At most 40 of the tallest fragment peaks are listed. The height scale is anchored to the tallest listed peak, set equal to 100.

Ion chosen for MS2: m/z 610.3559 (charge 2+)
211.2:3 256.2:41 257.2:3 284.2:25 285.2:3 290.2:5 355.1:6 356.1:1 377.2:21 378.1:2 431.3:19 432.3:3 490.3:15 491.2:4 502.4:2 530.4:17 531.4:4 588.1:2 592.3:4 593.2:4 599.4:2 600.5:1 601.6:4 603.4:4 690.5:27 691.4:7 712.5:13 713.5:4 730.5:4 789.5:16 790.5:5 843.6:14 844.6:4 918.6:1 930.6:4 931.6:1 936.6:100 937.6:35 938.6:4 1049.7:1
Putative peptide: LEFLLKVSDR (possible)
What each peak is: 377.2 y_3 | 843.6 b_7 | 290.2 y_2 | 844.6 b_7+i | 930.6 b_8 | 601.6 p-H2O(2+) | 378.1 y_3+i | 931.6 b_8+i

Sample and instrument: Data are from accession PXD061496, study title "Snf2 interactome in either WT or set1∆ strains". Source organism: Saccharomyces cerevisiae. The sample: material: Snf2-GFP affinity purification; extract: GFP nanobody pull-down, in-gel trypsin digest. The digesting enzyme was trypsin. Analysis was carried out on Orbitrap Fusion. Fragment m/z values are accurate only to about 0.5.